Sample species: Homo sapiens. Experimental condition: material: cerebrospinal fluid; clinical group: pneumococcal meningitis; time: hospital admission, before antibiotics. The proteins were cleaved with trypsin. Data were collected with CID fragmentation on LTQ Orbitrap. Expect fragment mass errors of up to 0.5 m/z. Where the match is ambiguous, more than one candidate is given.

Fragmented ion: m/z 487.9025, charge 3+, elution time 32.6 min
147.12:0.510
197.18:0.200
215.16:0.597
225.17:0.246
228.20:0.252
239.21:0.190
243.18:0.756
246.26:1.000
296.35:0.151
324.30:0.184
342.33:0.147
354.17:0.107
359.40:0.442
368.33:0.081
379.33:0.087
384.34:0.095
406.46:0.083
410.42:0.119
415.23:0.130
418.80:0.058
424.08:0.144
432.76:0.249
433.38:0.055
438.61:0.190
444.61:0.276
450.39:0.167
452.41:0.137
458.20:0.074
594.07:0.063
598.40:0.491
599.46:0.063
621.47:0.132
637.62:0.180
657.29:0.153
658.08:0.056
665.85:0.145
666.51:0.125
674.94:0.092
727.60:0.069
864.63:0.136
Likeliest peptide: LQHLENELTHDI (99%)
Mods: none
Elemental formula: C63H100N18O22
Mass error: -27.5 ppm
Cleavages seen: 7 of 11
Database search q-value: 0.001
Measured neutral mass: 1460.686 Da
Specificity: one end was not made by the enzyme
Stretches of unproven order: Q2-H3, L4-E5, H10-I12
Peak identities: 384.34 -> y3 +HDI; 243.18 -> y4^2 +T; 598.40 -> y5 +L; 727.60 -> y6 +E; 674.94 -> y11^2; 450.39 -> y11^3; 379.33 -> b3 +LQH; 621.47 -> b5 +LE; 368.33 -> b6^2 +N; 864.63 -> b7 +E; 432.76 -> b7^2; 225.17 -> b2-NH3; 359.40 -> b6-H2O^2; 444.61 -> b11^3 or y11-H2O^3; 665.85 -> b11^2 or y11-H2O^2